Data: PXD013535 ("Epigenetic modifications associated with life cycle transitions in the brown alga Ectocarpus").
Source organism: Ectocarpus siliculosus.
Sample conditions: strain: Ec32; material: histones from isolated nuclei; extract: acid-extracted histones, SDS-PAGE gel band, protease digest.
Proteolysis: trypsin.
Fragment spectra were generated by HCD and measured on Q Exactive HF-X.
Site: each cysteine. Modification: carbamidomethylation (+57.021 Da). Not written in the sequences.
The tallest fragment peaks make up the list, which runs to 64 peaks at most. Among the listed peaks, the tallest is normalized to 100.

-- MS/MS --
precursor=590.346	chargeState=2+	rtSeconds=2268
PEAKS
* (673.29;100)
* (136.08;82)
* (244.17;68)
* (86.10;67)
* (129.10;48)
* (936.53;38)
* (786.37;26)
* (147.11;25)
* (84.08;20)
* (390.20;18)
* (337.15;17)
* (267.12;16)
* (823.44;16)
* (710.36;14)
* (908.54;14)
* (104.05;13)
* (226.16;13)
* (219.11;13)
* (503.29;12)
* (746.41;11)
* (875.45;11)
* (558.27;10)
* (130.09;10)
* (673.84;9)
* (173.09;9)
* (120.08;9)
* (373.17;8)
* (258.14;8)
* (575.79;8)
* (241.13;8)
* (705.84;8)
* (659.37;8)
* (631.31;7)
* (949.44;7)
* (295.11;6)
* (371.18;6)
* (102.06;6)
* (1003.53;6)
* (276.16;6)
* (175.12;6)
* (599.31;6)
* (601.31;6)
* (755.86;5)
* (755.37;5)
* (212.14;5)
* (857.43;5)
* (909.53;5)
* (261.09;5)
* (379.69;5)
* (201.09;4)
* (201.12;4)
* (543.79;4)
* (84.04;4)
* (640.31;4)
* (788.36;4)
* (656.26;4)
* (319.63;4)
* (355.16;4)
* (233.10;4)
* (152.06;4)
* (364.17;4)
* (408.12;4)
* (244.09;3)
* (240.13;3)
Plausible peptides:
1. AGVNRPDLLPK, 0.90
Modifications: none
Chemical formula: C52H90N16O15
Calculated mass: 1178.6772 Da
Bond coverage: 4 of 10
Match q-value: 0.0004
Order not fixed by the main ion series: A1-D7
What each peak is: 84.08 = imm. K-NH3, 86.10 = imm. L/I, 129.10 = y1-H2O, 130.09 = y1-NH3, 147.11 = y1, 226.16 = y2-H2O, 241.13 = b5-NH3²⁺, 244.17 = y2, 710.36 = b7, 823.44 = b8, 908.54 = a9, 936.53 = b9
Probably co-isolated: TREGNDLYMEM[+15.9949]KESGVINEK/4 at m/z 590.53, with 276.16 = y2, 390.20 = y3, 503.29 = y4, 558.27 = b5, 659.37 = y6, 673.29 = b6, 746.41 = y7, 786.37 = b7, 875.45 = y8, 949.44 = b8